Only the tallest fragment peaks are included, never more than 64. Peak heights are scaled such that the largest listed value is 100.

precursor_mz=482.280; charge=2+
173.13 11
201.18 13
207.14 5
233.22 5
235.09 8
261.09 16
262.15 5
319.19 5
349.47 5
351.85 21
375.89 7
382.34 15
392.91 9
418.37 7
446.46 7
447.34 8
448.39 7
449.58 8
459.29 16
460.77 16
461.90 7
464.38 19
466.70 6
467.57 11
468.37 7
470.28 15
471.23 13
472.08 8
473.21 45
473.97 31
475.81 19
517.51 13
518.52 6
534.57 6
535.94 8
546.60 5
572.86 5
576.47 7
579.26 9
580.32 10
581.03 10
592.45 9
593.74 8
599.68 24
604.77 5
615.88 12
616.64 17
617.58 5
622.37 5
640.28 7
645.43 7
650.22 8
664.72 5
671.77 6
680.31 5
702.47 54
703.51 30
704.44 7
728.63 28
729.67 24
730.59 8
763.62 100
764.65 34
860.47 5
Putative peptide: SLFVVVGDK (high)
PTMs: none | Elemental formula: C45H74N10O13 | Calculated monoisotopic mass: 962.5437 Da | Backbone bonds with an ion: 6 of 8 | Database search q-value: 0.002 | Precursor neutral mass: 962.545 Da | Order taken from the database: S1-L2, D8-K9
Annotation: 319.19 y3, 418.37 y4, 517.51 y5, 616.64 y6, 763.62 y7, 382.34 y7^2+, 201.18 b2, 447.34 b4, 546.60 b5, 645.43 b6, 702.47 b7, 173.13 a2, 473.21 prec-H2O^2+, 703.51 b7 M+1, 764.65 y7 M+1

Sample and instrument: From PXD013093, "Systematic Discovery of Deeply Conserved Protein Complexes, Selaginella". The biological material was derived from Selaginella moellendorffii. Co-fractionation mass spectrometry of a native protein extract from the spike moss Selaginella moellendorffii to discover conserved protein complexes. One extract from green tissue was separated by size exclusion chromatography and by a triple-column ion exchange series, and each fraction was analysed by LC-MS/MS. Sample conditions: run type: fraction series; material: green tissue; extract: native protein extract, size exclusion chromatography; fraction: SEC fraction 04. Enzymatic digestion was performed using trypsin. The instrument was Orbitrap Fusion Lumos. Fragment m/z values are accurate only to about 0.5.